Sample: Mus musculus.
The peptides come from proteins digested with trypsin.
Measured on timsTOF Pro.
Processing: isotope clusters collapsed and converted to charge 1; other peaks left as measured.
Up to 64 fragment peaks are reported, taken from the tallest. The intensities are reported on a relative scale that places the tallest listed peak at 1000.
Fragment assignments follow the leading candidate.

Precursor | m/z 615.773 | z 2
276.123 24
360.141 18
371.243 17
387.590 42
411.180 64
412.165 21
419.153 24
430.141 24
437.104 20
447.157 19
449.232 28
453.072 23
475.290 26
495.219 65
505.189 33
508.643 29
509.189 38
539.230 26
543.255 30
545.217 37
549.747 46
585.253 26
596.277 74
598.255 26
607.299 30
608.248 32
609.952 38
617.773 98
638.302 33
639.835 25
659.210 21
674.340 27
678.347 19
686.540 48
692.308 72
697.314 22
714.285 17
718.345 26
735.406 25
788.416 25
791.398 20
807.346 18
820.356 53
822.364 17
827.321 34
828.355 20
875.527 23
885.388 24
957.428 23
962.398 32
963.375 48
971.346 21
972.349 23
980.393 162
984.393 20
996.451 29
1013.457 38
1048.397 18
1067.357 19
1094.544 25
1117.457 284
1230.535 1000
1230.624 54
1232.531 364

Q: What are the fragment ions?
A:
1230.54 precursor
1117.46 y9
980.39 y8
692.31 y6
411.18 b3
820.36 y7
963.38 y8-NH3
962.40 y8-H2O
539.23 b4
697.31 b6
360.14 internal TEE

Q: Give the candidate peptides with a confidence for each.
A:
- LHC(cam)QGTEEEK (confident, 99%)

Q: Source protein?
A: Eukaryotic peptide chain release factor subunit 1 (Etf1, Q8BWY3), residues 333 to 342.

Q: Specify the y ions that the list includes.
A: y6, y7, y8 and y9.

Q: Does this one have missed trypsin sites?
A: No missed sites.

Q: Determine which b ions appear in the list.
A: b3, b4 and b6.